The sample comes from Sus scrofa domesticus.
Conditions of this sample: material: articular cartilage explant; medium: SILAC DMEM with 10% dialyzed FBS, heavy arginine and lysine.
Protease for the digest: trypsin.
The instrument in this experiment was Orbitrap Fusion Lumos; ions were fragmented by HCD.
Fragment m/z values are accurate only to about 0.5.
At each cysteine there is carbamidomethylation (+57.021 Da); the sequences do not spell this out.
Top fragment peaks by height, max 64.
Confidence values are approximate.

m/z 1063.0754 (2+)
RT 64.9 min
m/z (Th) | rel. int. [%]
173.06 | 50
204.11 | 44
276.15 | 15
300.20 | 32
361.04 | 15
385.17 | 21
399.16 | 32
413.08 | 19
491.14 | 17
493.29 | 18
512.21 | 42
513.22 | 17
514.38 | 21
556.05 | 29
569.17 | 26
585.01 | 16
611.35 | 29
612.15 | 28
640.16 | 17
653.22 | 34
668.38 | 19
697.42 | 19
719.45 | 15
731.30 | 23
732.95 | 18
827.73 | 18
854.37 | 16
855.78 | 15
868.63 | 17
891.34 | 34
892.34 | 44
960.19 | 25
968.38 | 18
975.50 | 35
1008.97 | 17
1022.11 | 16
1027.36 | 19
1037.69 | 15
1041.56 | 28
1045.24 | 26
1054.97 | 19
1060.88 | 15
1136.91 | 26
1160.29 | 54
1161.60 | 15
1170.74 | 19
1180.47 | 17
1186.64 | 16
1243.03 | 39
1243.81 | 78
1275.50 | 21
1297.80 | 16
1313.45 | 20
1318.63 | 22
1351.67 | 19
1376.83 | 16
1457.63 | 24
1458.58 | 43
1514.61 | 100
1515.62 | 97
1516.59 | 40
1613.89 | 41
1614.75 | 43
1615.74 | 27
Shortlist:
1. LGELVVGPYDNTVVLEELR(+10)	fair, 80%
2. other	speculative, 20%
Measured neutral mass: 2124.136 Da
Identified fragments: b3 = 300.20; a4 = 385.17; b4 = 413.08; b5 = 512.21; b5 iso1 = 513.22; y4 = 556.05; b6 = 611.35; b7 = 668.38; y8 = 968.38; y10-NH3 = 1180.47; y12 = 1457.63; y13 = 1514.61; y13 iso1 = 1515.62; y14 = 1613.89; y14 iso1 = 1614.75